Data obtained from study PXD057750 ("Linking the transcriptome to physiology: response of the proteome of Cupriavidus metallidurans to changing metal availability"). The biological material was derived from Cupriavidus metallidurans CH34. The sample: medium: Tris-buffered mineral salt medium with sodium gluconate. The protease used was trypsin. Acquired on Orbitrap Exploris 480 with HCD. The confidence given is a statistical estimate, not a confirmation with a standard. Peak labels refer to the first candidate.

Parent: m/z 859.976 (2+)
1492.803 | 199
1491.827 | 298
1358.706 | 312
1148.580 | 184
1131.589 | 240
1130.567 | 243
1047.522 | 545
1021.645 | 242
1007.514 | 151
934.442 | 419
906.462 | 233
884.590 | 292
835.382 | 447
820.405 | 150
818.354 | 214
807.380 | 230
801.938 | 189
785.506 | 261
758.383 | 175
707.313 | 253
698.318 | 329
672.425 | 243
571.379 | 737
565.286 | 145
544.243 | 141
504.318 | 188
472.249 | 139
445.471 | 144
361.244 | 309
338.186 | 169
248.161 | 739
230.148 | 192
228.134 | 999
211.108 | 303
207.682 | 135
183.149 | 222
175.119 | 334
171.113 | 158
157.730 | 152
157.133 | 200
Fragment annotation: 211.108 -> b2-NH3 | 228.134 -> b2 | 230.148 -> y2-H2O | 248.161 -> y2 | 361.244 -> y3 | 571.379 -> y5 | 672.425 -> y6 | 698.318 -> b6 | 785.506 -> y7 | 801.938 -> y14-NH3^2 | 807.380 -> a7 | 818.354 -> b7-NH3 | 835.382 -> b7 | 884.590 -> y8 | 934.442 -> b8 | 1021.645 -> y9 | 1047.522 -> b9 | 1130.567 -> b10-H2O | 1148.580 -> b10 | 1358.706 -> b12 | 1491.827 -> y13
Candidate: VQYSGYHVITPLLTK
Estimated confidence: 99%
Formula: C81H127N19O22
Theoretical neutral mass: 1717.9403 Da
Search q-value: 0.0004
Protein's organism: Cupriavidus metallidurans
Observed mass: 1717.937 Da
Cleavage: one end was not made by the enzyme
Residues whose order the peaks leave open: V1-Q2, Y3-Y6, P11-L12, T14-K15